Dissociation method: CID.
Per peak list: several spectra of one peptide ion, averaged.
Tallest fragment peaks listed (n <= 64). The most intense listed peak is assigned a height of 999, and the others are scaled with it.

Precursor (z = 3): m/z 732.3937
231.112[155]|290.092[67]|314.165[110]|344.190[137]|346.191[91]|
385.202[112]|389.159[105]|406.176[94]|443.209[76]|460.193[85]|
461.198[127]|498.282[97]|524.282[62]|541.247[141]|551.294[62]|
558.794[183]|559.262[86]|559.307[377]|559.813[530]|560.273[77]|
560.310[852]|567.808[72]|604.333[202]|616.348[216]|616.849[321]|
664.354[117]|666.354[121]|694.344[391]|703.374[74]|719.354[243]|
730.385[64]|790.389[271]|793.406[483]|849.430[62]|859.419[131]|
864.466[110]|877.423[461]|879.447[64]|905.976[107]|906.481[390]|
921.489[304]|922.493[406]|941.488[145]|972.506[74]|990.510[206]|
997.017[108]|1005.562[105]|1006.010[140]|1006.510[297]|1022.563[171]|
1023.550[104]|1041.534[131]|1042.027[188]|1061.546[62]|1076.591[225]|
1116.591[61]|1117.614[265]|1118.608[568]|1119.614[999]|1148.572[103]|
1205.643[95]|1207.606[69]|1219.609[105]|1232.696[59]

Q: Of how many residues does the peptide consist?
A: Residues: 21.

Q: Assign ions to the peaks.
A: b3 at 314.165, b4 at 385.202, b5 at 498.282, b10²⁺ at 524.282, b11-H2O²⁺ at 558.794, b11²⁺ at 567.808, y5 at 604.333, b14²⁺ at 703.374, y6 at 719.354, y7 at 790.389, y16²⁺ at 849.430, y8-H2O at 859.419, y8 at 877.423, y17²⁺ at 905.976, y18²⁺ at 941.488, y9-H2O at 972.506, y9 at 990.510, y19-H2O²⁺ at 997.017, y19²⁺ at 1006.010, y19²⁺ M+1 at 1006.510, y20²⁺ at 1041.534, y20²⁺ M+1 at 1042.027, y10 at 1061.546, b11-H2O at 1116.591, y11 at 1148.572, b12 at 1205.643, y12 at 1219.609

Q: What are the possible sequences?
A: IAEAIIEHVASALSADTNTIR
Match probability: 0.99
Alternatives: none close

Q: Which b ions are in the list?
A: b3, b4, b5, b10, b11, b12 and b14.

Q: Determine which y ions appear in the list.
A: y5, y6, y7, y8, y9, y10, y11, y12, y16, y17, y18, y19 and y20.